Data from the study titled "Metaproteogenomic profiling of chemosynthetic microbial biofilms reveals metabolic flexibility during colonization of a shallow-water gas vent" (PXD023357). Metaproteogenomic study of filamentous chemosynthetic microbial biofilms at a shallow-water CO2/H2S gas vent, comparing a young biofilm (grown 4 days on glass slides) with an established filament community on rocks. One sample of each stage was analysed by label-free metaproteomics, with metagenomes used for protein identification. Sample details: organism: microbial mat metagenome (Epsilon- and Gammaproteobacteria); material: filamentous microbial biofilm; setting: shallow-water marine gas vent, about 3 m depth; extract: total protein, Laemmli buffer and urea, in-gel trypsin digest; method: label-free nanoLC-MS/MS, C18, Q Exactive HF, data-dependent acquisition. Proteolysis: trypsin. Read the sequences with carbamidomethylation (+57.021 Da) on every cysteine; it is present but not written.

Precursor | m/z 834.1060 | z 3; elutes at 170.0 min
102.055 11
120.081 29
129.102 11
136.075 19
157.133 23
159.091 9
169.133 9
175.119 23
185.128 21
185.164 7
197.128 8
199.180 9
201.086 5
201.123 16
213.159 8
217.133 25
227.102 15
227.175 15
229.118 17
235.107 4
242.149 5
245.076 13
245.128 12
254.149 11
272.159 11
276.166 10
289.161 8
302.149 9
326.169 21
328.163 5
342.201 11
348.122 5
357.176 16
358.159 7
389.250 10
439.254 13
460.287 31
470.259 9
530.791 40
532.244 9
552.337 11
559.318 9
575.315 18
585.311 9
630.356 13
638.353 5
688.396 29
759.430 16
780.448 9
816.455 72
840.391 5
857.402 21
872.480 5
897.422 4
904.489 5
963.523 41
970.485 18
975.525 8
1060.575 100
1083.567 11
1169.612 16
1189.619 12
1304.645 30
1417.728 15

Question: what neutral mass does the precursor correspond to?
With 1.00728 as the proton mass, (m/z − 1.00728) × 3 = 2499.296 Da.

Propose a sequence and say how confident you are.
ALAM(+15.99)EPEVLLLDEPFGALDALTR - 0.99

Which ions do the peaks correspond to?
  102.055 imm E
  120.081 imm F
  157.133 a2
  175.119 y1
  185.128 b2
  185.164 int. VL-CO
  199.180 int. LL-CO
  201.123 int. EV-CO
  213.159 int. VL
  217.133 int. PF-CO
  227.102 int. EP
  227.175 int. LL
  229.118 int. EV
  242.149 int. GAL
  245.076 int. DE
  245.128 int. PF
  276.166 y2
  302.149 int. PFG
  326.169 int. PEV
  342.201 int. EVL
  348.122 int. AM(+15.99)E
  357.176 int. GALD
  358.159 int. LDE
  389.250 y3
  439.254 int. PEVL
  460.287 y4
  530.791 y10 2+
  532.244 b5
  552.337 int. PEVLL
  575.315 y5
  688.396 y6
  759.430 y7
  816.455 y8
  857.402 b8
  963.523 y9
  970.485 b9
  1060.575 y10
  1083.567 b10
  1189.619 y11
  1304.645 y12
  1417.728 y13

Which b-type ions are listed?
b2, b5, b8, b9 and b10.

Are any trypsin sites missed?
None.

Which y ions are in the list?
y1, y2, y3, y4, y5, y6, y7, y8, y9, y10, y11, y12 and y13.